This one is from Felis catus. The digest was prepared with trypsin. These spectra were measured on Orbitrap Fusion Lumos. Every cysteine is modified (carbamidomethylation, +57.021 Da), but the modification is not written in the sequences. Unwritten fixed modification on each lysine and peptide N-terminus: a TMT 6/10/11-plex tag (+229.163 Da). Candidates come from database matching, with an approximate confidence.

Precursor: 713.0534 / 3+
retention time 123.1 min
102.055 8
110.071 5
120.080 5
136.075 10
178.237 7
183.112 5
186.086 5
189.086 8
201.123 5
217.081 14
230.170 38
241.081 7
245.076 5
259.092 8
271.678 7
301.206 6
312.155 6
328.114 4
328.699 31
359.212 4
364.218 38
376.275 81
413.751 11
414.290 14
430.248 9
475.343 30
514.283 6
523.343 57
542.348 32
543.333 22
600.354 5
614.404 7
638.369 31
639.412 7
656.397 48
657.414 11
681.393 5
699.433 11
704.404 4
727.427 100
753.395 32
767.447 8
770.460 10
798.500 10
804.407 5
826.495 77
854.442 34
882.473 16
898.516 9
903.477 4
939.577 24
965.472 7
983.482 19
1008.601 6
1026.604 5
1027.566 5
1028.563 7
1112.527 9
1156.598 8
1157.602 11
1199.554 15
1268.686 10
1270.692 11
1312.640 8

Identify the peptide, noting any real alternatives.
EALLGGQEEVDEYVK, 99%

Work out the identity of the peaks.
{"immonium E": 102.055, "immonium Y": 136.075, "cleaved tag": 230.170, "b1": 359.212, "y1": 376.275, "b2": 430.248, "y2": 475.343, "b3": 543.333, "y4": 767.447, "b6": 770.460, "y5": 882.473, "b7": 898.516, "b8": 1027.566, "b8 13C": 1028.563, "b9": 1156.598}

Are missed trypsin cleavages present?
No missed cleavages.

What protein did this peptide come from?
EF-hand domain-containing protein (RCN2, A0ABI7YAS5), residues 42 to 56.

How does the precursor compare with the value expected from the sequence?
The error is +1.3 ppm relative to the theoretical m/z of 713.0525.